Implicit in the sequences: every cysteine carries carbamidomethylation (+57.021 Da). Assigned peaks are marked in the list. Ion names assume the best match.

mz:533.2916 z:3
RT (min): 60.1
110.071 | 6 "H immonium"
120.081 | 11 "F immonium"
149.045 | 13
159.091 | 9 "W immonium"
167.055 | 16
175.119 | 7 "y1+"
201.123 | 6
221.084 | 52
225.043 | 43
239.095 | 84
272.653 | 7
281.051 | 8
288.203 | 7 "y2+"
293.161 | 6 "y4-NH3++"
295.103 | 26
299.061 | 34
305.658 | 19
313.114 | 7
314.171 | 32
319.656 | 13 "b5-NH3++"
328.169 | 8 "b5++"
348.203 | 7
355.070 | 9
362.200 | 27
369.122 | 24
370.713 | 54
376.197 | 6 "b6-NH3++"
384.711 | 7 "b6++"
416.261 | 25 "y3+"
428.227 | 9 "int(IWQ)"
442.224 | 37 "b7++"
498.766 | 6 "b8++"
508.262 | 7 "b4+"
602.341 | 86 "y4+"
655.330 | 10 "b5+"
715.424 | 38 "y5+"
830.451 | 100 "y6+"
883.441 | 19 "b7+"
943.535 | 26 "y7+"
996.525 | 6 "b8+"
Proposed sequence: HKNQFLDIWQLR
Chance of being right: 0.99
Mods: none
Chemical formula: C74H112N22O18
Mass error: +0.3 ppm
Protein match: E3 ubiquitin-protein ligase RNF213 (RNF213, Q63HN8)
Location: 1112-1123

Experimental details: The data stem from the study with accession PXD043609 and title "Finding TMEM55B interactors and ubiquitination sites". Organism of origin: Homo sapiens. Sample conditions: strain: U2OS; material: cells; genotype: overexpression of TMEM55B-GFP; extract: GFP immunoprecipitation, gel bands. The peptides result from digestion with trypsin. The instrument in this experiment was Orbitrap Fusion Lumos; ions were fragmented by HCD.